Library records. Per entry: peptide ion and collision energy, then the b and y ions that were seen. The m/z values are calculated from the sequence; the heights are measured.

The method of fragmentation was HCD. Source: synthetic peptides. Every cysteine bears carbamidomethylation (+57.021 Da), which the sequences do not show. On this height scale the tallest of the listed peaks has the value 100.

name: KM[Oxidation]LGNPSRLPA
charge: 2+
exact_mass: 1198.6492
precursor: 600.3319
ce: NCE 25
moz: [187.11,276.14,300.19,389.22,446.24,450.74,507.28,536.28,555.81,560.29,640.38,657.34,754.42,811.44,900.47,924.53,1013.56,1071.56]
I: [68,34,13,15,10,10,63,35,28,29,100,5,17,50,9,88,26,54]
ann: ["y2","b2","y3","b3","b4","b8(2+)","b9(2+)","y10(2+)","b10(2+)","b5","y6","b6","y7","y8","b8","y9","b9","y10"]

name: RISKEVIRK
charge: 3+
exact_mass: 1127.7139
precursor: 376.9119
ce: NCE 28
moz: [147.11,243.16,258.19,270.19,303.21,307.68,322.71,357.22,357.22,386.76,416.30,485.32,491.81,515.37,614.36,644.41]
I: [6,7,21,25,17,52,12,73,73,3,77,61,6,100,24,63]
ann: ["y1","b4(2+)","y4(2+)","b2","y2","b5(2+)","y5(2+)","b6(2+)","b3","y6(2+)","y3","b4","b8(2+)","y4","b5","y5"]

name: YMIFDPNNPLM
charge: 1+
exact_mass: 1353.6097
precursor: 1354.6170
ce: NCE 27
moz: [295.11,360.20,670.29,685.33,800.36,947.43,995.43]
I: [18,23,22,100,22,14,50]
ann: ["b2","y3","b5","y6","y7","y8","b8"]

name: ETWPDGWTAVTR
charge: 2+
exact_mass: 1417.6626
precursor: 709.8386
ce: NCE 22
moz: [175.12,231.10,276.17,375.24,417.18,446.27,501.75,514.23,547.32,594.79,629.26,645.32,686.28,733.40,790.42,872.36,905.45,973.41,1002.50,1044.44,1143.51,1188.58]
I: [2,4,6,4,11,5,62,1,13,59,1,1,1,5,9,1,7,1,100,1,1,4]
ann: ["y1","b2","y2","y3","b3","y4","y9(2+)","b4","y5","y10(2+)","b5","y11(2+)","b6","y6","y7","b7","y8","b8","y9","b9","b10","y10"]

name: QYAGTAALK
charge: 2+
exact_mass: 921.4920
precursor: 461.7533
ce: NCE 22
moz: [147.11,252.16,260.20,280.67,292.13,316.19,331.23,363.17,397.72,402.27,503.32,560.34,631.38,794.44]
I: [19,1,11,1,17,22,12,6,4,28,19,92,100,10]
ann: ["y1","y5(2+)","y2","y6(2+)","b2","y7(2+)","y3","b3","y8(2+)","y4","y5","y6","y7","y8"]